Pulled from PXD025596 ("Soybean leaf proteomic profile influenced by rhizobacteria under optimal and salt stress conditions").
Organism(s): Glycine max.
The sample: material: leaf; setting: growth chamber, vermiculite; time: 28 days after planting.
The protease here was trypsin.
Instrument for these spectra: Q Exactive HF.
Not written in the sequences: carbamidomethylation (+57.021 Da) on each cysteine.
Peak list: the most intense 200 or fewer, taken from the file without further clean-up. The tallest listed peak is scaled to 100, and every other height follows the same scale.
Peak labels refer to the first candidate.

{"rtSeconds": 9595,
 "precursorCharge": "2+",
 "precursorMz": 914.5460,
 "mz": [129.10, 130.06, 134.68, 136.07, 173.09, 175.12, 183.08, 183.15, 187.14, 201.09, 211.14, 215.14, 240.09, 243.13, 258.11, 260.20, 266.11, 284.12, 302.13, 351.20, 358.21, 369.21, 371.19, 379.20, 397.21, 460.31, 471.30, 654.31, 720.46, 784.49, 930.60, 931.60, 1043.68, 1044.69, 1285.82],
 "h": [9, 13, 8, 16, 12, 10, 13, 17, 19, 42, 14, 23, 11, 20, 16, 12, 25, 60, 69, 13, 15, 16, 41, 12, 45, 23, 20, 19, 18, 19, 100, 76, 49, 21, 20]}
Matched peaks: 129.10 -> y1-H2O+ | 173.09 -> a2+ | 183.08 -> b2-H2O+ | 183.15 -> int LP-CO | 187.14 -> int TI-CO | 201.09 -> b2+ | 211.14 -> int LP | 215.14 -> int TI | 240.09 -> int EQ-H2O | 243.13 -> int IE | 258.11 -> int EQ | 260.20 -> y2+ | 284.12 -> b3-H2O+ | 302.13 -> b3+ | 358.21 -> int PIF | 371.19 -> int IEQ | 397.21 -> b4-H2O+ | 460.31 -> y4+ | 654.31 -> b6-H2O+ | 720.46 -> y6+ | 930.60 -> y8+ | 931.60 -> y8+ 13C | 1043.68 -> y9+ | 1044.69 -> y9+ 13C
Plausible peptides:
  EATIEQLLPIFLSLLK	strong
Formula: C87H146N18O24; Precursor mass error: +0.9 ppm; Matched intensity: 81%; Order not shown by the fragments: E1-A2, I4-L7, P9-I10, F11-L12, S13-L14, L15-K16